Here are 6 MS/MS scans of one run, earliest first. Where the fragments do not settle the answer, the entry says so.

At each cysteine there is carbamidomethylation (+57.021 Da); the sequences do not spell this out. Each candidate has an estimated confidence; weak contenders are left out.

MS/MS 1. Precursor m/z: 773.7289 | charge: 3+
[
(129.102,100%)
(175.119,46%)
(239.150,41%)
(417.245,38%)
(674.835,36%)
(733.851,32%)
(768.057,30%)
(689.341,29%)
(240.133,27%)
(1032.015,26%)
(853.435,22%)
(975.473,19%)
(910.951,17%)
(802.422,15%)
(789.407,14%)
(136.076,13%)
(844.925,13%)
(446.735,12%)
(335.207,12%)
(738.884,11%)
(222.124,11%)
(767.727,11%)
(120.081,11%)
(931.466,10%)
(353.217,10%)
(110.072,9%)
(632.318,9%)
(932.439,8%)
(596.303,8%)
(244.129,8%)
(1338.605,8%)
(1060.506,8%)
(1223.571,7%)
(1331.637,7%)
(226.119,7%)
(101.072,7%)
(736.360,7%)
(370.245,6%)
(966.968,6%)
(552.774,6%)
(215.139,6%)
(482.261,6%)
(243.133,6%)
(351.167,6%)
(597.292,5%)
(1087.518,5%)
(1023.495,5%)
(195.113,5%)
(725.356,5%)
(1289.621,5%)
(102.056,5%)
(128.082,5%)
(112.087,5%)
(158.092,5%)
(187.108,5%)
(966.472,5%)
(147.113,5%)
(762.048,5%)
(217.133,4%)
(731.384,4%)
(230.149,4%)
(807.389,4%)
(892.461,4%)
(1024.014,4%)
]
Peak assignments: [(175.12, "y1+ +R"), (417.25, "y3+ +LE"), (736.36, "y6+ +FGD"), (892.46, "y7+ +R"), (446.74, "y7++"), (552.77, "y9++ +PD"), (674.84, "y11++ +PF"), (738.88, "y12++ +K"), (789.41, "y13++ +T"), (853.44, "y14++ +Q"), (910.95, "y15++ +D"), (975.47, "y16++ +E"), (1032.02, "y17++ +L"), (370.25, "b3+ +QKL"), (158.09, "y1-NH3+"), (1087.52, "y9-NH3+"), (1331.64, "y11-NH3+"), (844.93, "y14-NH3++"), (966.47, "y16-H2O++"), (1023.50, "y17-NH3++"), (239.15, "b2-H2O+"), (240.13, "b2-NH3+"), (353.22, "b3-NH3+"), (482.26, "b4-NH3+"), (596.30, "b5-H2O+"), (597.29, "b5-NH3+"), (101.07, "a1+"), (767.73, "prec-H2O+++"), (768.06, "prec-NH3+++"), (215.14, "int LE-CO"), (230.15, "int TK"), (243.13, "int LE"), (102.06, "immonium E"), (112.09, "immonium R-NH3"), (120.08, "immonium F"), (966.97, "y16-H2O++ iso1")]
Ranking:
#1 QKLEDQTKPFPDRFGDLER | 99%

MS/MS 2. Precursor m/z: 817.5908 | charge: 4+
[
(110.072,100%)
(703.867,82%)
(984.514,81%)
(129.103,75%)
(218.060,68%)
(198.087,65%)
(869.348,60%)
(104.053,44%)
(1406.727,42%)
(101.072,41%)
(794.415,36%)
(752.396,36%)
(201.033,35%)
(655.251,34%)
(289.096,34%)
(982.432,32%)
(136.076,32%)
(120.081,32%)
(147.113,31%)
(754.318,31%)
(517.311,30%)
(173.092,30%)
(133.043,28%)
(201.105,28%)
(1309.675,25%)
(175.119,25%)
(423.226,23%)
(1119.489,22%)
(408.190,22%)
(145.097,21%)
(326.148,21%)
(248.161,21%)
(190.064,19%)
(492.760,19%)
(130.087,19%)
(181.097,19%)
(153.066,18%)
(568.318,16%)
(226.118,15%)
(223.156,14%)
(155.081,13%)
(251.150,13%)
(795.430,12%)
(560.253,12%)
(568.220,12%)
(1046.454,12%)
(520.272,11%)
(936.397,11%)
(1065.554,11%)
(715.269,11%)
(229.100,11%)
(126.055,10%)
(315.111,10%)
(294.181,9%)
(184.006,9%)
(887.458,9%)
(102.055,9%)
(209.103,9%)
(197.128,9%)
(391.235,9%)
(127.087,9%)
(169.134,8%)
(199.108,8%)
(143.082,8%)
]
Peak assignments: [(147.11, "y1+ +K"), (248.16, "y2+ +T"), (408.19, "y3+ +C"), (568.22, "y4+ +C"), (655.25, "y5+ +S"), (754.32, "y6+ +V"), (869.35, "y7+ +D"), (982.43, "y8+ +I"), (1119.49, "y9+ +H"), (560.25, "y9++"), (1046.45, "y18++"), (218.06, "b2+ +GC"), (289.10, "b3+ +A"), (129.10, "y1-H2O+"), (130.09, "y1-NH3+"), (190.06, "a2+"), (101.07, "immonium Q"), (104.05, "immonium M"), (110.07, "immonium H"), (120.08, "immonium F"), (133.04, "immonium C(cam)")]
Ranking:
#1 GCATASMCQHAHLGDAFSMNHIDVSCCTK selected as M+1 | 90%

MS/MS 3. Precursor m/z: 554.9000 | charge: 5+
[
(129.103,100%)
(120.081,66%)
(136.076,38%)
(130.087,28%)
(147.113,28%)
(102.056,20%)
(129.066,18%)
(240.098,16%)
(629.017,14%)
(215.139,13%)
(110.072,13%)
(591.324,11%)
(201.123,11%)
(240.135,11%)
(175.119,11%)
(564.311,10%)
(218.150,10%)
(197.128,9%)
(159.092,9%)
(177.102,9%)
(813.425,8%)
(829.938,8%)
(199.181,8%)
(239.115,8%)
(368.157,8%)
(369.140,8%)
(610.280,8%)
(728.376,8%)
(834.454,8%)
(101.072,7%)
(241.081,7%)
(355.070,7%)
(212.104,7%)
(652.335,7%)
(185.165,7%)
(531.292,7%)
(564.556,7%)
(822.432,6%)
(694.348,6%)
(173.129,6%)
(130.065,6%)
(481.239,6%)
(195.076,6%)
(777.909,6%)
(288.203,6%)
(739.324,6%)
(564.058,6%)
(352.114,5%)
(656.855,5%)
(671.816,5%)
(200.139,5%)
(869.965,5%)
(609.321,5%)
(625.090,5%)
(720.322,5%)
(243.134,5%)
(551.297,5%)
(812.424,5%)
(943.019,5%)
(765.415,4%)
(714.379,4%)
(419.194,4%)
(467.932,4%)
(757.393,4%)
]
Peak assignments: [(147.11, "y1+ +K"), (218.15, "y2+ +A"), (765.42, "y13++"), (829.94, "y14++ +E"), (591.32, "y15+++ +I"), (943.02, "y16++ +L"), (629.02, "y16+++"), (129.10, "y1-H2O+"), (130.09, "y1-NH3+"), (200.14, "y2-H2O+"), (201.12, "y2-NH3+"), (239.12, "b2-H2O+"), (240.10, "b2-NH3+"), (368.16, "b3-H2O+"), (369.14, "b3-NH3+"), (481.24, "b4-H2O+"), (610.28, "b5-H2O+"), (739.32, "b6-H2O+"), (101.07, "a1+"), (551.30, "prec-NH3^5"), (102.06, "immonium E")]
Ranking:
#1 QQEIEEKLIEEETARRVEELVAK selected as M+1 | 90%

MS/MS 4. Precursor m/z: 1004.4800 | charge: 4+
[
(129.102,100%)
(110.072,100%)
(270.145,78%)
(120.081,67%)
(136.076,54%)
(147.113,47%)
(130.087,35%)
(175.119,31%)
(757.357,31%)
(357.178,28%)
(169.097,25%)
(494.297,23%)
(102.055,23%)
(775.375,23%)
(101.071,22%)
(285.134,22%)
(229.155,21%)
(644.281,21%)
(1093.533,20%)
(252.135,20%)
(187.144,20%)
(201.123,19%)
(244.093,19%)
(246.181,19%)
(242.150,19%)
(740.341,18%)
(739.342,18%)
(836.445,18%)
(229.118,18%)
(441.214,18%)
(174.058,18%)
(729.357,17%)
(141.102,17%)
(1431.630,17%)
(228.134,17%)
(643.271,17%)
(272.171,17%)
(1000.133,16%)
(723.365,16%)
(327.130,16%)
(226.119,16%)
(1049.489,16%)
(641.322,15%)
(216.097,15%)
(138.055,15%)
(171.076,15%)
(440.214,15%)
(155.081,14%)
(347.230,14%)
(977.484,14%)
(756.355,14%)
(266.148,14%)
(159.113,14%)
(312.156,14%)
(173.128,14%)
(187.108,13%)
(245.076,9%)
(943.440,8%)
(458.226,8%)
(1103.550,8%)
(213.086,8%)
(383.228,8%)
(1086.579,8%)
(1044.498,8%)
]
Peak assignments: [(147.11, "y1+ +K"), (246.18, "y2+ +V"), (347.23, "y3+ +T"), (494.30, "y4+ +F"), (723.37, "y6+ +ND"), (836.45, "y7+ +I"), (1086.58, "y9+ +HL"), (1093.53, "y18++"), (729.36, "y18+++"), (1000.13, "y25+++"), (187.11, "b2+ +VS"), (129.10, "y1-H2O+"), (130.09, "y1-NH3+"), (229.16, "y2-NH3+"), (169.10, "b2-H2O+"), (270.15, "b3-H2O+"), (383.23, "b4-H2O+"), (159.11, "a2+"), (357.18, "int LQD"), (458.23, "int TLQD"), (101.07, "immonium Q"), (102.06, "immonium E"), (110.07, "immonium H"), (120.08, "immonium F")]
Ranking:
#1 VSTLQDLLFHSDCVTLHCGLN[Deamidated]EHNHHLINDFTVK | 30%
#2 VSTLQDLLFHSDCVTLHCGLNEHN[Deamidated]HHLINDFTVK | 30%
#3 VSTLQ[Deamidated]DLLFHSDCVTLHCGLNEHNHHLINDFTVK | 20%
#4 VSTLQDLLFHSDCVTLHCGLNEHNHHLINDFTVK selected as M+1 | 10%

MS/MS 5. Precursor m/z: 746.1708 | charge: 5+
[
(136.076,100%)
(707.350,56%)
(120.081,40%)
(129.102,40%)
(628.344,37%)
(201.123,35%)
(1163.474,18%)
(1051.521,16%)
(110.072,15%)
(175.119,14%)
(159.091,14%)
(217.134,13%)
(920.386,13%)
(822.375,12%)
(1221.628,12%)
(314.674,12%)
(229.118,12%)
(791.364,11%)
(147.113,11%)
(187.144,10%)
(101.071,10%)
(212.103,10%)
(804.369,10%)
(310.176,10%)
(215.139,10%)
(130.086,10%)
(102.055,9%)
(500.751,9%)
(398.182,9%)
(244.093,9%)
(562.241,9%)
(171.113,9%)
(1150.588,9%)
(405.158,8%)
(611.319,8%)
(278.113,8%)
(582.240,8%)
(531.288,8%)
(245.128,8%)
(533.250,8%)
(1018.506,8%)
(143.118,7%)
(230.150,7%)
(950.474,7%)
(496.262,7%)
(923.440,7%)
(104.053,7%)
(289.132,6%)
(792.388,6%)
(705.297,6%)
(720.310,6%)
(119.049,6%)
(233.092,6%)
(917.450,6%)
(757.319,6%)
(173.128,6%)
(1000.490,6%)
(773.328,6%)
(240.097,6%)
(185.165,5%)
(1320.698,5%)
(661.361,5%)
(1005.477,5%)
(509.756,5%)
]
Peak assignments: [(147.11, "y1+ +K"), (310.18, "y2+ +Y"), (707.35, "y5+ +PNW"), (822.38, "y6+ +D"), (950.47, "y7+ +K"), (1051.52, "y8+ +T"), (1150.59, "y9+ +V"), (1221.63, "y10+ +A"), (611.32, "y10++"), (1320.70, "y11+ +V"), (278.11, "b2+ +YN"), (562.24, "b4+ +FH"), (720.31, "b6+ +GT"), (920.39, "b8+ +AE"), (1163.47, "b10+ +QD"), (582.24, "b10++"), (129.10, "y1-H2O+"), (130.09, "y1-NH3+"), (804.37, "y6-H2O+"), (143.12, "int VA-CO"), (171.11, "int VA"), (173.13, "int VT-CO"), (187.14, "int LT-CO"), (201.12, "int VT"), (212.10, "int PN"), (215.14, "int LT"), (217.13, "int PF-CO"), (229.12, "int DL"), (230.15, "int TK"), (244.09, "int QD"), (245.13, "int PF"), (289.13, "int CK"), (398.18, "int PNW"), (405.16, "int PFC"), (705.30, "int PFCKGD"), (101.07, "immonium Q"), (102.06, "immonium E"), (110.07, "immonium H"), (120.08, "immonium F"), (136.08, "immonium Y"), (159.09, "immonium W")]
Ranking:
#1 YNFHGTAEQDLPFCKGDVLTIVAVTKDPNWYK | 90%

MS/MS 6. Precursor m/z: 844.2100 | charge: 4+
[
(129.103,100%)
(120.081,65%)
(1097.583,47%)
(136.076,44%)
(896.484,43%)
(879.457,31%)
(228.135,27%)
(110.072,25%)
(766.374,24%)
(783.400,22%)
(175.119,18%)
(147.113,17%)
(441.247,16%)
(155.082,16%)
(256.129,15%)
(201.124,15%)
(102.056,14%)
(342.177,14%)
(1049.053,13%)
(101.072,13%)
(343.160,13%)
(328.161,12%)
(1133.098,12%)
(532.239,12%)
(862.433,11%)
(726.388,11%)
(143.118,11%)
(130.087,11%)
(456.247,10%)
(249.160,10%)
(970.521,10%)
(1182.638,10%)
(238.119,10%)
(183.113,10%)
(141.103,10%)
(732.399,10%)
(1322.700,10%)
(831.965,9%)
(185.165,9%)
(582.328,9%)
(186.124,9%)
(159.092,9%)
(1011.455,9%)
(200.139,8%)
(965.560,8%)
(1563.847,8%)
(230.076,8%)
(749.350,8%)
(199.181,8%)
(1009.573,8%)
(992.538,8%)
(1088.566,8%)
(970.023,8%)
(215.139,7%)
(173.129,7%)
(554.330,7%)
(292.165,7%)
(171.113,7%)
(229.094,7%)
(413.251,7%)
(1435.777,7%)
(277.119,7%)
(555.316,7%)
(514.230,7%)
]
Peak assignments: [(147.11, "y1+ +K"), (582.33, "y5+"), (965.56, "y8+ +RQV"), (1322.70, "y11+ +EEV"), (1435.78, "y12+ +I"), (1563.85, "y13+ +Q"), (831.97, "y14++ +V"), (970.02, "y16++ +FE"), (1049.05, "y18++ +GT"), (1097.58, "y19++ +P"), (1133.10, "y20++ +A"), (1182.64, "y21++ +V"), (228.14, "b2+ +IN"), (342.18, "b3+ +N"), (441.25, "b4+ +V"), (554.33, "b5+ +I"), (783.40, "b7+ +DN"), (896.48, "b8+ +L"), (1009.57, "b9+ +I"), (129.10, "y1-H2O+"), (130.09, "y1-NH3+"), (1088.57, "y19-H2O++"), (766.37, "b7-NH3+"), (879.46, "b8-NH3+"), (992.54, "b9-NH3+"), (200.14, "a2+"), (413.25, "a4+"), (143.12, "int VA-CO"), (155.08, "int PG"), (171.11, "int VA"), (229.09, "int NN"), (230.08, "int DN"), (238.12, "int PGT-H2O"), (256.13, "int PGT"), (277.12, "int FE"), (292.17, "int YK"), (328.16, "int NNV"), (343.16, "int IDN"), (456.25, "int IDNL"), (532.24, "int PGTFE"), (101.07, "immonium Q"), (102.06, "immonium E"), (120.08, "immonium F"), (136.08, "immonium Y"), (970.52, "y16++ iso1")]
Ranking:
#1 INNVIDNLIVAPGTFEVQIEEVRQVGSYKK selected as M+1 | 90%

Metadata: This one is from Homo sapiens. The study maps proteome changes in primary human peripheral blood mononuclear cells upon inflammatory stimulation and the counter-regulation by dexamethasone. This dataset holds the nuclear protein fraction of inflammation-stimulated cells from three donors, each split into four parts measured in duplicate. Recorded for this sample: material: peripheral blood mononuclear cells; treatment: inflammatory stimulation; extract: nuclear proteins; method: Q Exactive LC-MS/MS. Digestion: trypsin. Fragmented by HCD.